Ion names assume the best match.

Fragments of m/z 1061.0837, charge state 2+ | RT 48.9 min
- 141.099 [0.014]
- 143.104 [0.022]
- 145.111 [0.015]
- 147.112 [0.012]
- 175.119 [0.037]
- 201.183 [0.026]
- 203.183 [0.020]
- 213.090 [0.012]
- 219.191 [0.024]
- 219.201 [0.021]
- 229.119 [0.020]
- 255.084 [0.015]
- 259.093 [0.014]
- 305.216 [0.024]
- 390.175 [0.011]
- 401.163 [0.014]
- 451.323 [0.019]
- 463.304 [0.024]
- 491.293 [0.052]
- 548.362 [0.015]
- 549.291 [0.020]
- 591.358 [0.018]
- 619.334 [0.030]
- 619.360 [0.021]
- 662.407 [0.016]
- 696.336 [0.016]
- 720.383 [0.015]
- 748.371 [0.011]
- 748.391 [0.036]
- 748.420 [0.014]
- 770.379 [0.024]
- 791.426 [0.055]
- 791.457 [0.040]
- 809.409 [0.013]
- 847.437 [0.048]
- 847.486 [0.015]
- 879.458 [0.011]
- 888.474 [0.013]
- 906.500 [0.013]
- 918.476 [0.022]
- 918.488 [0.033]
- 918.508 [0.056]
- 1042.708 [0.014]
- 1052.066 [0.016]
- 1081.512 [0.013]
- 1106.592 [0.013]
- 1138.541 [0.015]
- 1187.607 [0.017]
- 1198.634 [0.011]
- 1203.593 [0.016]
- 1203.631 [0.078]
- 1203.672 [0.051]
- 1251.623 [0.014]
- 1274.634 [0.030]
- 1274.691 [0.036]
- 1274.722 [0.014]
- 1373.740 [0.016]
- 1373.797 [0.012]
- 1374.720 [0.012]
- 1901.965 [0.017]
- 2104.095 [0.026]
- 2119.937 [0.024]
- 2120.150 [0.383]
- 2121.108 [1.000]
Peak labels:
ion	m/z
y1	175.119
y4	548.362
y5	662.407
y6	791.426
y9	1106.592
y10	1203.631
y11	1274.691
y12	1373.740
b1	491.293
b2	619.360
b3	748.391
b5	918.508
y7-H2O	888.474
b8-NH3	1198.634
a1	463.304
a2	591.358
parent-H2O 2+	1052.066
whole tag	305.216
ID: (itraq8)-WQEVAPSIDENLFIR (prob. 0.99)
Mods: an iTRAQ 8-plex tag on the N-terminus
Cleavages seen: 10 of 14
Protein's organism: Arachis hypogaea
Measured neutral mass: 2120.153 Da
Order not fixed by the main ion series: S7-D9, L12-I14

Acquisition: The sample is from Arachis hypogaea. Recorded for this sample: run type: fraction series; material: shell; extract: high-pH reversed-phase peptide fraction; itraq channels: mixed treatment conditions. The sample was digested using trypsin. Instrument = TripleTOF 5600.